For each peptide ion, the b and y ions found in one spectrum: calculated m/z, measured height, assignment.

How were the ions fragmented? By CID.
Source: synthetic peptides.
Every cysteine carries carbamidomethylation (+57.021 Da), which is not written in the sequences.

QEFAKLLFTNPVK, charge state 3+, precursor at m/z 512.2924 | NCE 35
1. {147.1128, 2} y1
2. {172.1206, 1} y3(2+)
3. {229.1421, 3} y4(2+)
4. {246.1812, 1} y2
5. {258.1085, 3} b2
6. {279.6659, 3} y5(2+)
7. {343.2340, 8} y3
8. {353.2001, 27} y6(2+)
9. {359.2001, 1} b6(2+)
10. {405.1768, 1} b3
11. {409.7422, 10} y7(2+)
12. {415.7422, 4} b7(2+)
13. {457.2769, 13} y4
14. {466.2842, 21} y8(2+)
15. {476.2140, 3} b4
16. {489.2764, 3} b8(2+)
17. {530.3317, 17} y9(2+)
18. {558.3246, 47} y5
19. {565.8502, 21} y10(2+)
20. {596.8217, 2} b10(2+)
21. {604.3090, 2} b5
22. {639.3845, 37} y11(2+)
23. {645.3481, 1} b11(2+)
24. {694.8823, 6} b12(2+)
25. {703.9058, 6} y12(2+)
26. {705.3930, 100} y6
27. {717.3930, 3} b6
28. {818.4771, 15} y7
29. {830.4771, 1} b7
30. {931.5612, 3} y8
31. {977.5455, 1} b8

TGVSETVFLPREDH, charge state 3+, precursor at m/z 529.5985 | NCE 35
1. {156.0768, 1} y1
2. {159.0764, 3} b2
3. {200.5768, 1} y3(2+)
4. {258.1448, 8} b3
5. {271.1037, 1} y2
6. {278.6273, 1} y4(2+)
7. {327.1537, 3} y5(2+)
8. {345.1768, 2} b4
9. {383.6957, 6} y6(2+)
10. {400.1463, 1} y3
11. {457.2299, 6} y7(2+)
12. {474.2195, 2} b5
13. {506.7642, 7} y8(2+)
14. {556.2474, 1} y4
15. {557.2880, 20} y9(2+)
16. {575.2672, 1} b6
17. {594.3246, 1} b11(2+)
18. {621.8093, 22} y10(2+)
19. {653.3002, 8} y5
20. {658.8459, 1} b12(2+)
21. {665.3253, 100} y11(2+)
22. {674.3356, 1} b7
23. {714.8595, 24} y12(2+)
24. {743.3702, 14} y13(2+)
25. {766.3842, 2} y6
26. {821.4039, 1} b8
27. {913.4526, 4} y7
28. {934.4880, 1} b9
29. {1012.5211, 1} y8
30. {1031.5408, 1} b10
31. {1113.5687, 1} y9

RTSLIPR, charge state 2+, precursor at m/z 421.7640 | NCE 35
1. {175.1190, 28} y1
2. {258.1561, 1} b2
3. {272.1717, 24} y2
4. {286.1818, 1} b5(2+)
5. {293.1896, 1} y5(2+)
6. {334.7081, 2} b6(2+)
7. {343.7134, 1} y6(2+)
8. {345.1881, 3} b3
9. {385.2558, 8} y3
10. {458.2722, 16} b4
11. {498.3398, 9} y4
12. {571.3562, 100} b5
13. {585.3719, 32} y5
14. {668.4090, 24} b6
15. {686.4196, 58} y6